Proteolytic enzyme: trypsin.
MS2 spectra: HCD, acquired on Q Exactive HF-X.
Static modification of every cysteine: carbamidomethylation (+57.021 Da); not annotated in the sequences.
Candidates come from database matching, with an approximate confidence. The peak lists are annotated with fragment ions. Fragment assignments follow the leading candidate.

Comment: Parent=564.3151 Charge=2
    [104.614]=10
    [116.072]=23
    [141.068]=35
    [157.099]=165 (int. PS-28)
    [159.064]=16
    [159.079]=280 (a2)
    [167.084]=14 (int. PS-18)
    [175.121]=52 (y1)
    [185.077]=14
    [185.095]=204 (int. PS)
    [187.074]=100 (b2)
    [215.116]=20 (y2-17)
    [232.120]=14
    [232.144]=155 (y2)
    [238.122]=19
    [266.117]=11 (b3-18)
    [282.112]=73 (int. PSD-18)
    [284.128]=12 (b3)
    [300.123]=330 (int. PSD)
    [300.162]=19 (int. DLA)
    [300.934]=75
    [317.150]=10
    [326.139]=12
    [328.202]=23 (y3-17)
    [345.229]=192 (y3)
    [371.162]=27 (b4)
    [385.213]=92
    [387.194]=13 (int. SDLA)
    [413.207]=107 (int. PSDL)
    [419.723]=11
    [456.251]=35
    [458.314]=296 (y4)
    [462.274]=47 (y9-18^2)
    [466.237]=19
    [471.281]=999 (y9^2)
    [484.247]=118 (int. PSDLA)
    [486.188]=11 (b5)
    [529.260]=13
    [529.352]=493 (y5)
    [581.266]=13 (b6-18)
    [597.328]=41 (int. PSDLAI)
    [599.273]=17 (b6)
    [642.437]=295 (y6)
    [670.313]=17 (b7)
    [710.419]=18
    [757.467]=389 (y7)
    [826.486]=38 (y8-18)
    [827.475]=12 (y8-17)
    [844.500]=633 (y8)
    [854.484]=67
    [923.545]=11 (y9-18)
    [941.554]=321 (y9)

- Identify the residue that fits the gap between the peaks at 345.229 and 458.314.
  Spacing 113.085 -> leucine or isoleucine (L/I), residue mass 113.084.

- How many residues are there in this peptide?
  11 residues long.

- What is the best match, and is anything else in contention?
  DAPSDLAIIGR (prob. 0.99)

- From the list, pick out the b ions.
  b2, b3, b4, b5, b6 and b7.